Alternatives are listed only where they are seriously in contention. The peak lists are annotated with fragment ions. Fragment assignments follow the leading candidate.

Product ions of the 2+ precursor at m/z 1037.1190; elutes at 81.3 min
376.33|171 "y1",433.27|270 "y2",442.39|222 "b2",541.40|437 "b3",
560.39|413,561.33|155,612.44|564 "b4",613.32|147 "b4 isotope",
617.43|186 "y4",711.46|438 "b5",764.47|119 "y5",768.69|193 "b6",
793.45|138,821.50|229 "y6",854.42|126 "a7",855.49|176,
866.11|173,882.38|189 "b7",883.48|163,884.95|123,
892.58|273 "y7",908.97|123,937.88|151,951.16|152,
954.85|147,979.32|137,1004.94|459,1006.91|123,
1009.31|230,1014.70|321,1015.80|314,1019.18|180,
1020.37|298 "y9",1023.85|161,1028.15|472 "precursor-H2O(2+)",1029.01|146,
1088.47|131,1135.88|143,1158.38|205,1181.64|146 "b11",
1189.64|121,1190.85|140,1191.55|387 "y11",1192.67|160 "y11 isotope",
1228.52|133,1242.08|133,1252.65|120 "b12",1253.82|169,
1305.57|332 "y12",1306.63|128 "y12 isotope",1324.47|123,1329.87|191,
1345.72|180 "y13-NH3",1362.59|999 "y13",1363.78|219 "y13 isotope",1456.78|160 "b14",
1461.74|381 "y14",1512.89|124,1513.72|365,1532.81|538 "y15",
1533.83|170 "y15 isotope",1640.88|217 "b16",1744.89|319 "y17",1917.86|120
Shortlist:
- [+229.1629]-VLVAVGNGNGAAGFAIGK[+229.1629], secure, 99%
Modifications: a TMT 6/10/11-plex tag on the N-terminus and a TMT 6/10/11-plex tag on K18
Precursor error: +4.2 ppm
Intensity explained: 59%
Cleavages seen: 14 of 17
Species: Mus musculus

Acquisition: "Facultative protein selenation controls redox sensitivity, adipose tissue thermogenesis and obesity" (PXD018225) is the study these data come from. Source species: Mus musculus. Digestion of the proteins employed trypsin. How were the spectra acquired? On LTQ Orbitrap Velos, using CID. The fragment scans are low resolution (about ±0.5 m/z).